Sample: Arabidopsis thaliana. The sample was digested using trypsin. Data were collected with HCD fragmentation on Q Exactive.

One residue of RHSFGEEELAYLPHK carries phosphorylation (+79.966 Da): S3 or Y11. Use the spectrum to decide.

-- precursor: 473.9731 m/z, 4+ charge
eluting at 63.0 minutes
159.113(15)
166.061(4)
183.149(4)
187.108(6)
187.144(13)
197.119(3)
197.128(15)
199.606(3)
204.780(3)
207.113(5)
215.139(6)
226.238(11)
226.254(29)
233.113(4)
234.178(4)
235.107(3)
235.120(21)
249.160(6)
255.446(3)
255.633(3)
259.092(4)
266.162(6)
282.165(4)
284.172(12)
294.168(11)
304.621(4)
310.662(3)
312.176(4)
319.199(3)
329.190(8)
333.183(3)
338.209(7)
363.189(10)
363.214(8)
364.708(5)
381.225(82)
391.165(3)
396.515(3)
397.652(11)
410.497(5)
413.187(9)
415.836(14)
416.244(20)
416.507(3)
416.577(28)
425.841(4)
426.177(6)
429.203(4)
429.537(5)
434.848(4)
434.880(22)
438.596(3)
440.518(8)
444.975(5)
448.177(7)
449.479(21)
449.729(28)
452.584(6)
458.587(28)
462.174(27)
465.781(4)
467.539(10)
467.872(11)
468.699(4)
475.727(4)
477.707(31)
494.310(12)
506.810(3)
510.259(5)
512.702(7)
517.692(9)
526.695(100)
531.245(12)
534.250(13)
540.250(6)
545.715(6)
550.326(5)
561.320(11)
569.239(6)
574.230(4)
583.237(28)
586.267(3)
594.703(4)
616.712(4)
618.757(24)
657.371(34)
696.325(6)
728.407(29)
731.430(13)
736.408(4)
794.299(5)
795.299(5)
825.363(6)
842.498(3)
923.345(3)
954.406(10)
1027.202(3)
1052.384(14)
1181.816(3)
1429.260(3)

The site is S3, and the peptide is written RHS(+79.97)FGEEELAYLPHK. The modification must be on S3, not on Y11, to fit b8++ at 526.695, y5+ at 657.371 and y6+ at 728.407.

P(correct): 99%
Labelled peaks: y2+ at 284.172; y3+ at 381.225; y4+ at 494.310; y5+ at 657.371; y5++ at 329.190; y6+ at 728.407; y6++ at 364.708; b2+ at 294.168; b4++ at 304.621; b6+ at 794.299; b6++ at 397.652; b7+ at 923.345; b7++ at 462.174; b8+ at 1052.384; b8++ at 526.695; b9++ at 583.237; b10++ at 618.757; y2-H2O+ at 266.162; y3-H2O+ at 363.214; b3-H3PO4+ at 363.189; b4-H3PO4+ at 510.259; b4-H3PO4++ at 255.633; b6-H3PO4+ at 696.325; b7-H3PO4+ at 825.363; b7-H3PO4++ at 413.187; b8-H3PO4+ at 954.406; b8-H3PO4++ at 477.707; b8-H2O++ at 517.692; b9-H3PO4++ at 534.250; b9-H2O++ at 574.230; p-H3PO4++++ at 449.479; AY-CO internal at 207.113; AY internal at 235.107; PH internal at 235.120; EE internal at 259.092; p-H3PO4++++ iso1 at 449.729